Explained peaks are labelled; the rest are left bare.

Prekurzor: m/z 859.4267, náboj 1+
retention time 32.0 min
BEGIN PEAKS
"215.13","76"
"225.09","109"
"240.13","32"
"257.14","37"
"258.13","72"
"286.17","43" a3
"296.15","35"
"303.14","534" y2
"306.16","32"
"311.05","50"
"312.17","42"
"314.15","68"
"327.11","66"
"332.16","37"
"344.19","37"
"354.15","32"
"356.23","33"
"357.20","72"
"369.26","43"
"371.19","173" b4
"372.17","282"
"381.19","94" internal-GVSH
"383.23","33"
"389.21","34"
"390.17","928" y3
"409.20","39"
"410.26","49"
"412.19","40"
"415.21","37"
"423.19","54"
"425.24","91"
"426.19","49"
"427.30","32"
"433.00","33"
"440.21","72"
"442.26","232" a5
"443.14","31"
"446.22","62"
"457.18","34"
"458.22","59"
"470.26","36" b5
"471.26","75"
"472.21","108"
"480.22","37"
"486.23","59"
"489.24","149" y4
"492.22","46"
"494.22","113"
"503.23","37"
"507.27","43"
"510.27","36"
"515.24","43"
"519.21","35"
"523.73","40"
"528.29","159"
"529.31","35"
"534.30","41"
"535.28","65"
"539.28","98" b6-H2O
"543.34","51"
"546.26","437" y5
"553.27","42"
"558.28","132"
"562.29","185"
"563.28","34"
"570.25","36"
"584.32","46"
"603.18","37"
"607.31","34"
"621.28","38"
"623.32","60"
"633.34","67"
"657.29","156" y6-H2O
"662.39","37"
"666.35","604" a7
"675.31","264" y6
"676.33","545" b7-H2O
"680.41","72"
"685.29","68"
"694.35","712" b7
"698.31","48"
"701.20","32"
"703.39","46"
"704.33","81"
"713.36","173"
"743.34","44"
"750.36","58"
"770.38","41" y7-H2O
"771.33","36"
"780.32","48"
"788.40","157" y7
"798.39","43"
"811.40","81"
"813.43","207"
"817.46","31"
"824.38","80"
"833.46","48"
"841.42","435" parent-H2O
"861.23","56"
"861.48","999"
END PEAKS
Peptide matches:
1. ALEGVSHF (99%)
Monoisotopic mass: 858.4236 Da
Error: -4.8 ppm
Share of listed intensity explained: 49%
Backbone bonds with an ion: 7 of 7
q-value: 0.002
Residues whose order the peaks leave open: none

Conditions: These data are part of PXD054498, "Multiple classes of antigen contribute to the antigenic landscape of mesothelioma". Sampled organism(s): Homo sapiens. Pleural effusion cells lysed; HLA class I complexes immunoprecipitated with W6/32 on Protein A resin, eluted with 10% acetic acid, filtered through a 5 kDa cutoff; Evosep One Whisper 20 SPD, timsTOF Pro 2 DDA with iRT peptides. Experimental condition: material: pleural effusion cells; clinical group: epithelioid malignant pleural mesothelioma; extract: HLA class I peptides (W6/32 immunoprecipitation). The peptides were analyzed without enzymatic digestion. Spectra from Bruker Daltonics timsTOF series.